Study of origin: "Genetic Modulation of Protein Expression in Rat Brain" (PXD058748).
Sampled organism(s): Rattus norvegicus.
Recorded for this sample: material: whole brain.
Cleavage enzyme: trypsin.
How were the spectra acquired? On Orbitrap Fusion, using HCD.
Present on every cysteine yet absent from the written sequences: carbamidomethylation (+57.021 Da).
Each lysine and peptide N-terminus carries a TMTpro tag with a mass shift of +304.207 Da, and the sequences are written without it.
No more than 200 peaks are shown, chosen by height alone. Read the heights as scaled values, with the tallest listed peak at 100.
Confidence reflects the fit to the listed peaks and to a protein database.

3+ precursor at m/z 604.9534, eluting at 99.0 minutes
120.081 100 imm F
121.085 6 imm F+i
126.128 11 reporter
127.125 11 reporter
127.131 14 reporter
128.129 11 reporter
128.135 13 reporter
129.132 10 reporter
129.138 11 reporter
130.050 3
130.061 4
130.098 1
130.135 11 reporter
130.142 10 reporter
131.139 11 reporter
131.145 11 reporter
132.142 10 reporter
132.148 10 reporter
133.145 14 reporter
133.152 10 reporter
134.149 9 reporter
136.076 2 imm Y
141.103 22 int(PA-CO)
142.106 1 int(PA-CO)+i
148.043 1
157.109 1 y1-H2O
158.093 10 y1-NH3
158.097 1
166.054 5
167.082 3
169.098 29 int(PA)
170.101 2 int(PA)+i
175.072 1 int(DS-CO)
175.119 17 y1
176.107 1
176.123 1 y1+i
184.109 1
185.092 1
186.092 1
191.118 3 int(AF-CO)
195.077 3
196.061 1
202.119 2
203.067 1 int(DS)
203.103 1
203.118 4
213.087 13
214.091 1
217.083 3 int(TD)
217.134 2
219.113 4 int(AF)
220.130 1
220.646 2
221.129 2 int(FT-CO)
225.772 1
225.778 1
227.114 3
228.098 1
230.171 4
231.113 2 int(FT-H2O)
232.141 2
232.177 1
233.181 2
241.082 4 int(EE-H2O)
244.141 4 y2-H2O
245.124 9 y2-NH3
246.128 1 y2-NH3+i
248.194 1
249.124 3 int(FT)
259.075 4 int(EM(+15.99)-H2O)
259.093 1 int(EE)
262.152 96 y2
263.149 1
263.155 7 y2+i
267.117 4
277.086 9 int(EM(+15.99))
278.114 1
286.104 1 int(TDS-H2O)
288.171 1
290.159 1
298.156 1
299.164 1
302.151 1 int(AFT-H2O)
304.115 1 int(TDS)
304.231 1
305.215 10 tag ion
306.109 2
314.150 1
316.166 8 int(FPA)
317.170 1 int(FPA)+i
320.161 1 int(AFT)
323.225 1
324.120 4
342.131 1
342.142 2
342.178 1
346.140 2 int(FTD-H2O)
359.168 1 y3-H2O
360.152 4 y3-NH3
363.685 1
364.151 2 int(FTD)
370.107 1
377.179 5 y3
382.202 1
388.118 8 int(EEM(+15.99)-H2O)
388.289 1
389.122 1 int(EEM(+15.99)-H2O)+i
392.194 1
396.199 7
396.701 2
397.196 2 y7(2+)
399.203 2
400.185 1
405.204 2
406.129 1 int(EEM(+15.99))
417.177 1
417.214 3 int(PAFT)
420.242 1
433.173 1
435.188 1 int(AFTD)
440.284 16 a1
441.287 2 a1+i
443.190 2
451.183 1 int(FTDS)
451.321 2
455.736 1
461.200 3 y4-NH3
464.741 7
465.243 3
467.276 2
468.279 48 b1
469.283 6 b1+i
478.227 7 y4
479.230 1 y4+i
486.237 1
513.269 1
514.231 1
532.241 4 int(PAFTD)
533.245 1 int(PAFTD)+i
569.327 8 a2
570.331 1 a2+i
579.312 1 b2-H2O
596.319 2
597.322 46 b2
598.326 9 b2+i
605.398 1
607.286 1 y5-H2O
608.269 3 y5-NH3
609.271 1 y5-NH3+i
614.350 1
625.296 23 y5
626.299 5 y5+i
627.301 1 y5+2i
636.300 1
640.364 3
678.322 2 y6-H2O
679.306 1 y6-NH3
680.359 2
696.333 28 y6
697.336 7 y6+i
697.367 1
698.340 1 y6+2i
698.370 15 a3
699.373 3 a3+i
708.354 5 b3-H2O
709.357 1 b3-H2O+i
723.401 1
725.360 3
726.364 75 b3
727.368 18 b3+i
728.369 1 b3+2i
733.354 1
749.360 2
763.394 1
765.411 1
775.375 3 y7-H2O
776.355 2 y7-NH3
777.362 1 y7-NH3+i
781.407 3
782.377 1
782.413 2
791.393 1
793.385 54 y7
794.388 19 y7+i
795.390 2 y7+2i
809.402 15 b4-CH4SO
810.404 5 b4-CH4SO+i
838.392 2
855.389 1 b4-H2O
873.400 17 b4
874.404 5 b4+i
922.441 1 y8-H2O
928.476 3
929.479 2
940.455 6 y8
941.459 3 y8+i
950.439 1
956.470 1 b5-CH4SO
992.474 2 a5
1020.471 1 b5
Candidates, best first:
1. YEEM(+15.99)FPAFTDSR, high
Mods: oxidation on M4 | Molecular formula: C75[13C]7H118N16[15N]2O26S | Intensity explained: 87% | Bonds covered: 11 of 11 | Species: Rattus norvegicus | Observed mass: 1811.838 Da | Order not fixed by the main ion series: none